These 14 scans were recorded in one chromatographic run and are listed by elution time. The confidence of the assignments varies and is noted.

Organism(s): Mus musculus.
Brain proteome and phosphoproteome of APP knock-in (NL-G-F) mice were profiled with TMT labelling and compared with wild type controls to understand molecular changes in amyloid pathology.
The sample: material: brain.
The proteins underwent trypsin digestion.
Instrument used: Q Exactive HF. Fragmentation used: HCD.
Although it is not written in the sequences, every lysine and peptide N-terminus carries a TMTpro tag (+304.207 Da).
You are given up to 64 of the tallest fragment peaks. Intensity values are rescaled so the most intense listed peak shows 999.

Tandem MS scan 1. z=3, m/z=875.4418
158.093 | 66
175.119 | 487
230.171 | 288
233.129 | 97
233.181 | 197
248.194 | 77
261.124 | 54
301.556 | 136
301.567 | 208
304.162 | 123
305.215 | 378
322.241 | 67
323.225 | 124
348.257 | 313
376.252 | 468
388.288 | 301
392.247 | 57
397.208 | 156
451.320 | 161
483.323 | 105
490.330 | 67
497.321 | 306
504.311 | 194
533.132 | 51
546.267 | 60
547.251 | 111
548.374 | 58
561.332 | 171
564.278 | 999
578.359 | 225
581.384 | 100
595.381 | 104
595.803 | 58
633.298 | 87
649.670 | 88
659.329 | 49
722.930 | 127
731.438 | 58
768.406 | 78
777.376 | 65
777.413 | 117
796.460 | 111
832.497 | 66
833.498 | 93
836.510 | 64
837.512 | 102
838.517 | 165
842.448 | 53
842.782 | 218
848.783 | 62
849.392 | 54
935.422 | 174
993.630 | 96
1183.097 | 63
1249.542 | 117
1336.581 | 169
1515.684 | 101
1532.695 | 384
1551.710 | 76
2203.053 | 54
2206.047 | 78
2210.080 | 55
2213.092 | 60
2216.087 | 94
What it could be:
  AQGKPVSGQESSQS[+79.9663]PYER picked at isotope +1 0.95
Backbone bonds with an ion: 9 of 17
Matched peaks: 158.093 y1-NH3 | 175.119 y1 | 233.129 int PY-CO | 261.124 int PY | 304.162 y2 | 305.215 whole tag | 348.257 a1 | 376.252 b1 | 490.330 int GK | 497.321 b4++ | 504.311 b2 | 546.267 y4-H2O | 547.251 y4-NH3 | 561.332 b3 | 564.278 y4 | 595.381 b6++ | 633.298 y5-H3PO4 | 722.930 b9-NH3++ | 731.438 b9++ | 842.448 p-H3PO4+++ | 842.782 p-H3PO4+++ iso1 | 935.422 y8-H3PO4 | 993.630 b4 | 1249.542 y11-H3PO4 | 1336.581 y12-H3PO4 | 1532.695 y14-H3PO4

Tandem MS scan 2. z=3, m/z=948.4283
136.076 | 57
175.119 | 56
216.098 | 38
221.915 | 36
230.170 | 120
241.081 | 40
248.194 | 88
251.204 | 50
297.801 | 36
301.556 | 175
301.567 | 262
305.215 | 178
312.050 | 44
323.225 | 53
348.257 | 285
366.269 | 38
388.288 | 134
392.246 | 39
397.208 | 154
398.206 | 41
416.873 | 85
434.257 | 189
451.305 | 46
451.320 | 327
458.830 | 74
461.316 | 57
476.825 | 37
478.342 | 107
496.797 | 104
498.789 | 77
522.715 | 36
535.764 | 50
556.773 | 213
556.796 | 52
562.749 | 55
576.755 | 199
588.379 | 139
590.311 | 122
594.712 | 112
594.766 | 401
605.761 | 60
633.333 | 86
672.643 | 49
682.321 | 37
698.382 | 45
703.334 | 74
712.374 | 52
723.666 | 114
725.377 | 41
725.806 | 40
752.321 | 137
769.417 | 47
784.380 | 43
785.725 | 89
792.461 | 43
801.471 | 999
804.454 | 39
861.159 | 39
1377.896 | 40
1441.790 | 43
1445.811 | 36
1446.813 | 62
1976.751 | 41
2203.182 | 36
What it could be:
  ESS[+79.9663]PDGSYTEEQSQESEHK picked at isotope +1 0.65
  ES[+79.9663]SPDGSYTEEQSQESEHK picked at isotope +1 0.10
  ESSPDGS[+79.9663]YTEEQSQESEHK picked at isotope +1 0.10
  anything else 0.15
Localization is not certain.
Matched peaks (top candidate): 136.076 imm(Y) | 305.215 whole tag | 434.257 b1 | 451.320 y1 | 588.379 y2 | 590.311 b3-H3PO4 | 804.454 y4

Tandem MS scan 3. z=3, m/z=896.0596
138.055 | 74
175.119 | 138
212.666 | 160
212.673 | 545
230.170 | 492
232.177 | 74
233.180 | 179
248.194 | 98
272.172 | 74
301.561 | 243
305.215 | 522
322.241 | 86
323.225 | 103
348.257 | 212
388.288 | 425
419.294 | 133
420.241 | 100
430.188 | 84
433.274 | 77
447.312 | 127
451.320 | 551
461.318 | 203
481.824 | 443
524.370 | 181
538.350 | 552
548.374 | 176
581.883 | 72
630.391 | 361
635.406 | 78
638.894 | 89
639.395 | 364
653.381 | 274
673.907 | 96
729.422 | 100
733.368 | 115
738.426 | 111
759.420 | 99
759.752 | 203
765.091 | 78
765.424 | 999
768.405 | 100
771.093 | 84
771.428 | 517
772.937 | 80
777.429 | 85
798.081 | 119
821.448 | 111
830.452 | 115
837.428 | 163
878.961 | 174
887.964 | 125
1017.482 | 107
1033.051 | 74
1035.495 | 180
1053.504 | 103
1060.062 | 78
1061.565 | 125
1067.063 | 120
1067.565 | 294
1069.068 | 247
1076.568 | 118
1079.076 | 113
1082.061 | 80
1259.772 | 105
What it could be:
  RKS[+79.9663]LS[+79.9663]DS[+79.9663]ES[+79.9663]DDSK 0.30
  anything else 0.70
Matched peaks: 305.215 whole tag | 447.312 b2++ | 451.320 y1 | 461.318 b1 | 481.824 b3-H3PO4++ | 538.350 y2 | 653.381 y3 | 768.405 y4 | 837.428 y5-H3PO4

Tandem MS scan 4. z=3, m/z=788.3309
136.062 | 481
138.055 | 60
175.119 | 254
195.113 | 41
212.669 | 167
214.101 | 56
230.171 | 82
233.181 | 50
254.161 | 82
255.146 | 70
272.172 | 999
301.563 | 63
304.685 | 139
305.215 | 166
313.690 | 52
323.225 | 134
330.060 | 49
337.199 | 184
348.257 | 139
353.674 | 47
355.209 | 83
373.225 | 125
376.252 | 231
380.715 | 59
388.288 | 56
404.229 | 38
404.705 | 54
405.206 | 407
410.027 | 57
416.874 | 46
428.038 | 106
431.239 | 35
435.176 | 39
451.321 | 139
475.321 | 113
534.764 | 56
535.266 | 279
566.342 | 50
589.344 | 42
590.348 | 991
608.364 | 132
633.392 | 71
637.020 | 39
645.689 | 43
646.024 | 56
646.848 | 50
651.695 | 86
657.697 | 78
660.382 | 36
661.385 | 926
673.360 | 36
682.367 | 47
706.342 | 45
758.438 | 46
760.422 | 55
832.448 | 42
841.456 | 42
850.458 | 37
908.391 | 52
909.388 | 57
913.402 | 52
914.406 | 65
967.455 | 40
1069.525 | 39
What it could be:
  AVDAPPS[+79.9663]S[+79.9663]VTST[+79.9663]PRT[+79.9663]PR 0.20
  AVDAPPS[+79.9663]SVTS[+79.9663]T[+79.9663]PRT[+79.9663]PR 0.20
  AVDAPPSS[+79.9663]VTS[+79.9663]T[+79.9663]PRT[+79.9663]PR 0.15
  AVDAPPS[+79.9663]SVT[+79.9663]ST[+79.9663]PRT[+79.9663]PR 0.15
  anything else 0.30
Localization is not certain.
Matched peaks (top candidate): 175.119 y1 | 195.113 int PP | 254.161 y2-H2O | 255.146 y2-NH3 | 272.172 y2 | 304.685 y5-H3PO4++ | 305.215 whole tag | 348.257 a1 | 353.674 y5++ | 355.209 y3-H3PO4 | 376.252 b1 | 435.176 y3-H2O | 475.321 b2 | 590.348 b3 | 608.364 y5-H3PO4 | 633.392 a4 | 661.385 b4 | 706.342 y5 | 758.438 b5

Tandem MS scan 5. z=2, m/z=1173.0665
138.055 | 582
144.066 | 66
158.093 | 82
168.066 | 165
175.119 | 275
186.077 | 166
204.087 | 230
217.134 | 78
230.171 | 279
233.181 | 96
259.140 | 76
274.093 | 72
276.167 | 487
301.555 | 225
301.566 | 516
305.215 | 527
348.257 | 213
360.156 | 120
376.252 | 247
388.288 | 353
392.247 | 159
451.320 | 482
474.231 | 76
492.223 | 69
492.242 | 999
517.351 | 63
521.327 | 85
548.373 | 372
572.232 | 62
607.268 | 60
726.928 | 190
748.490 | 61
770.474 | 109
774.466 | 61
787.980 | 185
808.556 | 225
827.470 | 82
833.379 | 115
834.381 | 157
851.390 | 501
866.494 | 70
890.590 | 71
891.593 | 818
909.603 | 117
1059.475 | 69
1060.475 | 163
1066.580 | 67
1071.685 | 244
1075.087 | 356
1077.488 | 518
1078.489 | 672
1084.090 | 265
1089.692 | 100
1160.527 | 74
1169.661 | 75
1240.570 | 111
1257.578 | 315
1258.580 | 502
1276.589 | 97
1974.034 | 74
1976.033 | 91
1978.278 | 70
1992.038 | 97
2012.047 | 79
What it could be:
  AKT[+79.9663]PT[+79.9663]PEPFDSETR picked at isotope +1 0.99
Backbone bonds with an ion: 8 of 13
Matched peaks: 158.093 y1-NH3 | 175.119 y1 | 259.140 y2-NH3 | 276.167 y2 | 305.215 whole tag | 348.257 a1 | 360.156 int PFD | 376.252 b1 | 474.231 y4-H2O | 492.242 y4 | 607.268 y5 | 808.556 b2 | 833.379 y7-H2O | 834.381 y7-H2O iso1 | 851.390 y7 | 891.593 b3-H3PO4 | 1059.475 y9-H2O | 1060.475 y9-H2O iso1 | 1077.488 y9 | 1078.489 y9 iso1 | 1160.527 y10-H3PO4 | 1169.661 b5-H3PO4 | 1257.578 y11-H3PO4 | 1258.580 y11-H3PO4 iso1

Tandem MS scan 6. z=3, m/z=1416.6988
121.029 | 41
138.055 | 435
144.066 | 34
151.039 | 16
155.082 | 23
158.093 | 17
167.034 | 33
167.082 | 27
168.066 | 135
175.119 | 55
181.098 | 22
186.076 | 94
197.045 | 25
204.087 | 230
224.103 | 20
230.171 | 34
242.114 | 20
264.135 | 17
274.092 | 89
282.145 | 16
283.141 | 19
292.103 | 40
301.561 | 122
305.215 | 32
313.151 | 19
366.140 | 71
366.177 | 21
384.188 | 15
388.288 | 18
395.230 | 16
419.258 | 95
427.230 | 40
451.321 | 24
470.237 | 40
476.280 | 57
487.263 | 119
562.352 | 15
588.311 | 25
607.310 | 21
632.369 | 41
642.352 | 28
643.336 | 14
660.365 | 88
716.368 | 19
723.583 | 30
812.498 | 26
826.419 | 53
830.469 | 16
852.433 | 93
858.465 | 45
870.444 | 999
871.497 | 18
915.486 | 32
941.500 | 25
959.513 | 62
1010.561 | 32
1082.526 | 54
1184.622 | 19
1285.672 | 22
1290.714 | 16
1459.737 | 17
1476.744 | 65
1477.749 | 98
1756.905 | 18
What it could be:
  NGPSPTTPQTPGPQKES[+79.9663]PLS[+79.9663]PPTVPDPGGATPGSAR picked at isotope +2 0.70
  NGPSPTTPQT[+79.9663]PGPQKESPLS[+79.9663]PPTVPDPGGATPGSAR picked at isotope +2 0.10
  NGPSPTTPQT[+79.9663]PGPQKES[+79.9663]PLSPPTVPDPGGATPGSAR picked at isotope +2 0.05
  anything else 0.15
Localization is not certain.
Matched peaks (top candidate): 155.082 int GP | 158.093 y1-NH3 | 175.119 y1 | 224.103 int GPS-H2O | 242.114 int GPS | 264.135 int PSP-H2O | 282.145 int PSP | 283.141 int GPQ | 305.215 whole tag | 313.151 int PGSA | 384.188 int QTPG | 395.230 int PPTV | 419.258 b1 | 470.237 y5-NH3 | 476.280 b2 | 487.263 y5 | 562.352 int KE | 588.311 y6 | 607.310 int PPTVPD | 632.369 a4 | 642.352 b4-H2O | 643.336 b4-NH3 | 660.365 b4 | 716.368 y8 | 812.498 int PGPQK | 830.469 a6 | 852.433 y10-H2O | 858.465 b6 | 870.444 y10 | 941.500 b7-H2O | 959.513 b7 | 1082.526 y12 | 1184.622 b9 | 1285.672 b10 | 1476.744 y16 | 1477.749 y16 iso1

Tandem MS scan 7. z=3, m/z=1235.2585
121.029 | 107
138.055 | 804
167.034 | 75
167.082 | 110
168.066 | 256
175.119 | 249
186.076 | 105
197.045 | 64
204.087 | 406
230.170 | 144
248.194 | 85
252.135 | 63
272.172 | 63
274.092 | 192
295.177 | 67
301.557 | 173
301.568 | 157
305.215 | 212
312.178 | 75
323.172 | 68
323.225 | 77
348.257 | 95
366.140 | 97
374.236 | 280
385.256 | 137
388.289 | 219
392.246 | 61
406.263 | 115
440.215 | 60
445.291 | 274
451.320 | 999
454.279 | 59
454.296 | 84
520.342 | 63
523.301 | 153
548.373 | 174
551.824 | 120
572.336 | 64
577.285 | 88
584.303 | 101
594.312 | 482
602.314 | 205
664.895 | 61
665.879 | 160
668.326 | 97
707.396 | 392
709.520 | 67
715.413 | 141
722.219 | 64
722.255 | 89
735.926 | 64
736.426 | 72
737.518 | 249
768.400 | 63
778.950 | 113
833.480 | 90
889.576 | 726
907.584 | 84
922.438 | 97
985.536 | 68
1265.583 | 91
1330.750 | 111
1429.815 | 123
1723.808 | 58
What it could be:
  KST[+79.9663]PPSS[+79.9663]AIDIDATGLDAEENDIPANHR picked at isotope +1 0.35
  KST[+79.9663]PPS[+79.9663]SAIDIDATGLDAEENDIPANHR picked at isotope +1 0.30
  KS[+79.9663]TPPSS[+79.9663]AIDIDATGLDAEENDIPANHR picked at isotope +1 0.10
  KS[+79.9663]TPPS[+79.9663]SAIDIDATGLDAEENDIPANHR picked at isotope +1 0.05
  anything else 0.20
Localization is not certain.
Matched peaks (top candidate): 175.119 y1 | 305.215 whole tag | 312.178 y2 | 454.296 b3-H3PO4++ | 577.285 y5-NH3 | 594.312 y5 | 707.396 y6 | 709.520 a1 | 737.518 b1 | 907.584 b3-H3PO4 | 1265.583 y11

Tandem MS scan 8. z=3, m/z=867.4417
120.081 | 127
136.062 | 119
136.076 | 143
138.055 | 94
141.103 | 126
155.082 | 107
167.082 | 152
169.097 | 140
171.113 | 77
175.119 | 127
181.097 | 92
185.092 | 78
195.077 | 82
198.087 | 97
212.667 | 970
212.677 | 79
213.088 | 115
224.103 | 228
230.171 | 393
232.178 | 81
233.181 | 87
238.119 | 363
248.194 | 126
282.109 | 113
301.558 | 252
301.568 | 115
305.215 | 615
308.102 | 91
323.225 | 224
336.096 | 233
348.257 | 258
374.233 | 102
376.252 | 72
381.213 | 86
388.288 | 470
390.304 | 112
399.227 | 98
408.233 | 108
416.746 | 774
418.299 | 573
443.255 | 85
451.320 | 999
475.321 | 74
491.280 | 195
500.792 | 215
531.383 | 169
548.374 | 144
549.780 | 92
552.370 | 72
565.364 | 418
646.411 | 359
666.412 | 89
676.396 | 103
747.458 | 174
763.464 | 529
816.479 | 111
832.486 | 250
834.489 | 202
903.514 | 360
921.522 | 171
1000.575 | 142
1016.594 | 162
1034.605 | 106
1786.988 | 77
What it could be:
  ILDTSSLT[+79.9663]QSAPAS[+79.9663]PTNK picked at isotope +1 0.55
  ILDTSSLTQS[+79.9663]APAS[+79.9663]PTNK picked at isotope +1 0.45
Localization is not certain.
Matched peaks (top candidate): 141.103 int AP-CO | 169.097 int AP | 305.215 whole tag | 336.096 int PAS[+79.9663] | 390.304 a1 | 416.746 y5-H3PO4++ | 418.299 b1 | 451.320 y1 | 500.792 y7-H3PO4++ | 531.383 b2 | 549.780 y7++ | 565.364 y2 | 646.411 b3 | 666.412 y3 | 747.458 b4 | 763.464 y4 | 816.479 b5-H2O | 832.486 y5-H3PO4 | 834.489 b5 | 903.514 b6-H2O | 921.522 b6 | 1000.575 y7-H3PO4 | 1016.594 b7-H2O | 1034.605 b7

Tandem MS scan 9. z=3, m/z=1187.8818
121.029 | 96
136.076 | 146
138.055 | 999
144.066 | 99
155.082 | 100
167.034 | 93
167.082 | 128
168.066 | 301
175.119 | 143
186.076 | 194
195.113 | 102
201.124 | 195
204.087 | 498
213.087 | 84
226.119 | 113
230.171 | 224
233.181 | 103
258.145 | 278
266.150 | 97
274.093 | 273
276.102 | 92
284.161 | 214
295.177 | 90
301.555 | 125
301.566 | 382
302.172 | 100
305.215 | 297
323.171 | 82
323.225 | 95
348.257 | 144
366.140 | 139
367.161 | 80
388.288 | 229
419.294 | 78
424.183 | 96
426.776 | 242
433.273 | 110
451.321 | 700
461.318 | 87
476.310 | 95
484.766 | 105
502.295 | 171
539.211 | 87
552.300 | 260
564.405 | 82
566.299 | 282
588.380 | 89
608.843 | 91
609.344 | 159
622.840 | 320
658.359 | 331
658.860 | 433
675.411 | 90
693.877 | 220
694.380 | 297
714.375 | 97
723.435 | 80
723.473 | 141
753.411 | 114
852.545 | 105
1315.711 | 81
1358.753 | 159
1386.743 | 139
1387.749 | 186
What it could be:
  RPSHEGYLAAPS[+79.9663]LEGPGPDGDGQM[+15.9949]QLVTS[+79.9663]L picked at isotope +2 0.75
  RPSHEGYLAAPSLEGPGPDGDGQM[+15.9949]QLVT[+79.9663]S[+79.9663]L picked at isotope +2 0.10
  RPSHEGYLAAPS[+79.9663]LEGPGPDGDGQM[+15.9949]QLVT[+79.9663]SL picked at isotope +2 0.05
Localization is not certain.
Matched peaks (top candidate): 136.076 imm(Y) | 201.124 y2-H3PO4 | 302.172 y3-H3PO4 | 305.215 whole tag | 461.318 b1 | 484.766 b6++ | 566.299 b7++ | 622.840 b8++ | 658.359 b9++ | 658.860 b9++ iso1 | 693.877 b10++ | 694.380 b10++ iso1 | 1315.711 b9 | 1358.753 a10 | 1386.743 b10 | 1387.749 b10 iso1

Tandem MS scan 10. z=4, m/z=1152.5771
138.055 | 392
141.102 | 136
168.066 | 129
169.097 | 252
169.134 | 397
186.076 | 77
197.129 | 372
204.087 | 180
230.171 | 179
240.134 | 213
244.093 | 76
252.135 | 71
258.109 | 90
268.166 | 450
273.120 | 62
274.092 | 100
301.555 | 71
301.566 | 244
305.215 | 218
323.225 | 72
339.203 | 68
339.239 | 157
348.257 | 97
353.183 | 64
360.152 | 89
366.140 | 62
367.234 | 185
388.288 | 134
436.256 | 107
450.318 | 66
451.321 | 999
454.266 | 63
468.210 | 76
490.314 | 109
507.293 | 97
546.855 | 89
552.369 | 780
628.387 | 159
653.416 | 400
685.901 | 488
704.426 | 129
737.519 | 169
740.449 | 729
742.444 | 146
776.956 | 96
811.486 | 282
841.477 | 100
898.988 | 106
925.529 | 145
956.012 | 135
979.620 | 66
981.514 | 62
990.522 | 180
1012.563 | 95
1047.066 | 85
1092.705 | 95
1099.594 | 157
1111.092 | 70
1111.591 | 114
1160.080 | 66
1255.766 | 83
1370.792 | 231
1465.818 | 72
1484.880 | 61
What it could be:
  KAGNLYDIS[+79.9663]EDNS[+79.9663]LQELDQPAAPVAVSSNASTTK picked at isotope +1 0.95
Backbone bonds with an ion: 15 of 33
Matched peaks: 141.102 int PA-CO | 169.097 int PA | 169.134 int PV-CO | 197.129 int PV | 240.134 int PAA | 244.093 int DQ | 258.109 int QE | 268.166 int APV | 273.120 int SNA | 305.215 whole tag | 339.203 int AAPV | 360.152 int SSNA | 367.234 int PVAV | 436.256 int PAAPV | 451.321 y1 | 454.266 y6-H2O++ | 490.314 b4++ | 507.293 int PAAPVA | 546.855 b5++ | 552.369 y2 | 628.387 b6++ | 653.416 y3 | 685.901 b7++ | 737.519 b1 | 740.449 y4 | 742.444 b8++ | 776.956 b9-H3PO4++ | 811.486 y5 | 841.477 b10-H3PO4++ | 898.988 b11-H3PO4++ | 925.529 y6 | 956.012 b12-H3PO4++ | 979.620 b4 | 1012.563 y7 | 1092.705 b5 | 1099.594 y8 | 1160.080 b15-H3PO4++ | 1255.766 b6 | 1370.792 b7 | 1465.818 y12

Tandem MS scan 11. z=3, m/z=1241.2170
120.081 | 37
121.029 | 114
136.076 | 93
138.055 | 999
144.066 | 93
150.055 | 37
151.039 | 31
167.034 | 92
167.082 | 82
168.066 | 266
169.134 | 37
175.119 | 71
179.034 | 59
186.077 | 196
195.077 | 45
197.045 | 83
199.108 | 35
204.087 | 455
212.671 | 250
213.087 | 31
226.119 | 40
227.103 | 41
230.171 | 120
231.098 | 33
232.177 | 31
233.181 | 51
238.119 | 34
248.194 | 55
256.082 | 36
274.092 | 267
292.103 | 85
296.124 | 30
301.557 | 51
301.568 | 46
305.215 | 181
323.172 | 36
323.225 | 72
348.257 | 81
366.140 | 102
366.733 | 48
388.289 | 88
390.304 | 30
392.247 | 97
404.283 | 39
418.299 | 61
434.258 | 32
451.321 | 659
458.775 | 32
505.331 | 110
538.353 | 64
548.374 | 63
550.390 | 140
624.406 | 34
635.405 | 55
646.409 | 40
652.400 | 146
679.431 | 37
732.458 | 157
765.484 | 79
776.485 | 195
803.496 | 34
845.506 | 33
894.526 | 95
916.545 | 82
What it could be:
  SLFLEQS[+79.9663]SAGQYTNSDEEDGYAS[+79.9663]PEVK picked at isotope +2 0.35
  SLFLEQSS[+79.9663]AGQYTNSDEEDGYAS[+79.9663]PEVK picked at isotope +2 0.20
  SLFLEQSSAGQYTNS[+79.9663]DEEDGYAS[+79.9663]PEVK picked at isotope +2 0.10
  SLFLEQSSAGQYTNSDEEDGY[+79.9663]AS[+79.9663]PEVK picked at isotope +2 0.10
  anything else 0.25
Localization is not certain.
Matched peaks (top candidate): 120.081 imm(F) | 136.076 imm(Y) | 305.215 whole tag | 392.247 b1 | 451.321 y1 | 458.775 y6-H3PO4++ | 505.331 b2 | 550.390 y2 | 624.406 a3 | 652.400 b3 | 679.431 y3 | 765.484 b4 | 776.485 y4 | 845.506 y5-H3PO4 | 894.526 b5 | 916.545 y6-H3PO4

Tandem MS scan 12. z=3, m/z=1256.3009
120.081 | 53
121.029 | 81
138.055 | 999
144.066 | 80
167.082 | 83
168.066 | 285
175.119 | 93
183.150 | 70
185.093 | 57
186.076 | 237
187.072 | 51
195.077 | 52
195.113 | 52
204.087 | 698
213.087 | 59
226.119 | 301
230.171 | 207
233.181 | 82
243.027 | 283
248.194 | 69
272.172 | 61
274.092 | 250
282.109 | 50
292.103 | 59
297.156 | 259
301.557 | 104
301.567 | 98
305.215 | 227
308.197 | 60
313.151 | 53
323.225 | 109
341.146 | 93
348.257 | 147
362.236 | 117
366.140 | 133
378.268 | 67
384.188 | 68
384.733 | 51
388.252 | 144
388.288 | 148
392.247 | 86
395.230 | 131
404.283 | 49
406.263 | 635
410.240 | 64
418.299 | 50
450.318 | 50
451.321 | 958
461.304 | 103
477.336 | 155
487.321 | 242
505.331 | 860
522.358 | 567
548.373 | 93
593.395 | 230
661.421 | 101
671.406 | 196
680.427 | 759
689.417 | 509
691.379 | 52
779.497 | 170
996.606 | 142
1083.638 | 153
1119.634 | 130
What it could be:
  TVPSPPISPQALVEGENDEQSS[+79.9663]PDQVSAAK picked at isotope +1 0.70
  TVPSPPISPQALVEGENDEQS[+79.9663]SPDQVSAAK picked at isotope +1 0.15
  anything else 0.15
Localization is not certain.
Matched peaks (top candidate): 167.082 int PS-H2O | 185.093 int PS | 187.072 int EG | 195.113 int PP | 213.087 int PD | 226.119 int PQ | 297.156 int PQA | 305.215 whole tag | 308.197 int PPI | 313.151 int SPQ | 341.146 int PDQ | 378.268 a1 | 384.188 int SPQA | 395.230 int SPPI | 406.263 b1 | 410.240 int PQAL | 451.321 y1 | 477.336 a2 | 487.321 b2-H2O | 505.331 b2 | 522.358 y2 | 593.395 y3 | 661.421 a4 | 671.406 b4-H2O | 680.427 y4 | 689.417 b4 | 779.497 y5 | 996.606 b7 | 1083.638 b8 | 1119.634 y8

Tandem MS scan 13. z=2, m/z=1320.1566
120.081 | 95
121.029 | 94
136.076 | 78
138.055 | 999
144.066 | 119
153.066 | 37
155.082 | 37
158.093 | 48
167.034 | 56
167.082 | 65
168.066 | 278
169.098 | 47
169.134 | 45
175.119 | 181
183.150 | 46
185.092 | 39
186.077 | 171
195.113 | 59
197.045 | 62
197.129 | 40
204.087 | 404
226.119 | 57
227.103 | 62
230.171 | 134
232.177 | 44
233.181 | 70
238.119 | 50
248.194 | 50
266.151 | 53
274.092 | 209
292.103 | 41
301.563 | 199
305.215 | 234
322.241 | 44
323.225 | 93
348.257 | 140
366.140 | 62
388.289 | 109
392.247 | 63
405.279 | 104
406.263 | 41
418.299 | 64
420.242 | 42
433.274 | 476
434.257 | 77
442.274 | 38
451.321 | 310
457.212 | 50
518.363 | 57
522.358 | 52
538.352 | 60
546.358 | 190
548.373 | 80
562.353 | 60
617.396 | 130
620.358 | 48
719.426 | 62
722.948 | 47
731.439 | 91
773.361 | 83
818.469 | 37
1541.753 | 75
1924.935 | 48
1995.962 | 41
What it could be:
  QLANSLS[+79.9663]GVQNQLQSFNSYR picked at isotope +1 0.50
  QLANSLS[+79.9663]GVQN[+0.9840]QLQSFNSYR 0.10
  QLANSLS[+79.9663]GVQNQLQ[+0.9840]SFNSYR 0.05
  QLANSLS[+79.9663]GVQ[+0.9840]NQLQSFNSYR 0.05
  anything else 0.30
The 1 Da shift has two readings: isotope or deamidation.
Matched peaks (top candidate): 120.081 imm(F) | 136.076 imm(Y) | 158.093 y1-NH3 | 175.119 y1 | 305.215 whole tag | 405.279 a1 | 433.274 b1 | 518.363 a2 | 546.358 b2 | 617.396 b3 | 731.439 b4 | 773.361 y6 | 818.469 b5

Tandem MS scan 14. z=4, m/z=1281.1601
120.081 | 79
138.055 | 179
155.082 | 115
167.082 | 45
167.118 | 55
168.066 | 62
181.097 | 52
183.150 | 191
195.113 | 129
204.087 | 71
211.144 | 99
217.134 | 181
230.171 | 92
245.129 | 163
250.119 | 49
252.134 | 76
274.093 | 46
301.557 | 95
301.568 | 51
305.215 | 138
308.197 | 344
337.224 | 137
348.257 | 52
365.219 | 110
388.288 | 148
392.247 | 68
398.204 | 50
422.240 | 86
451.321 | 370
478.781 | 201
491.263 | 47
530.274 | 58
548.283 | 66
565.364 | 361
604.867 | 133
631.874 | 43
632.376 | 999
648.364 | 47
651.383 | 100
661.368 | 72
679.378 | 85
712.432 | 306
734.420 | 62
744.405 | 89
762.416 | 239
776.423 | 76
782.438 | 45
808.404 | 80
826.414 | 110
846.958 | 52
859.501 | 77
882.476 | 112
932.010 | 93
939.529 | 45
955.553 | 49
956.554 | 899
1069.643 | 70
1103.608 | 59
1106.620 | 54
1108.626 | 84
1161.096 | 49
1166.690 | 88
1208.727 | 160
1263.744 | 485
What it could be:
  SQQQKPEEEAVSSSQS[+79.9663]PTATEIPGPLGSGLM[+15.9949]PPLPFFNK picked at isotope +2 0.40
  SQQQKPEEEAVSSS[+79.9663]QSPTATEIPGPLGSGLM[+15.9949]PPLPFFNK picked at isotope +2 0.15
  SQQQKPEEEAVSS[+79.9663]SQSPTATEIPGPLGSGLM[+15.9949]PPLPFFNK picked at isotope +2 0.15
  SQQQKPEEEAVS[+79.9663]SSQSPTATEIPGPLGSGLM[+15.9949]PPLPFFNK picked at isotope +2 0.10
  anything else 0.20
Localization is not certain.
Matched peaks (top candidate): 120.081 imm(F) | 155.082 int PG | 167.118 int PP-CO | 183.150 int IP-CO | 195.113 int PP | 211.144 int IP | 217.134 int PF-CO | 245.129 int PF | 252.134 int PGP | 305.215 whole tag | 308.197 int PPL | 365.219 int IPGP | 392.247 b1 | 422.240 int PGPLG | 451.321 y1 | 478.781 y5++ | 565.364 y2 | 604.867 b5++ | 632.376 y8++ | 648.364 b3 | 712.432 y3 | 776.423 b4 | 782.438 b8++ | 846.958 b9++ | 859.501 y4 | 882.476 b10++ | 932.010 b11++ | 939.529 y5-NH3 | 956.554 y5 | 1069.643 y6 | 1161.096 b16-H3PO4++ | 1166.690 y7 | 1208.727 b5 | 1263.744 y8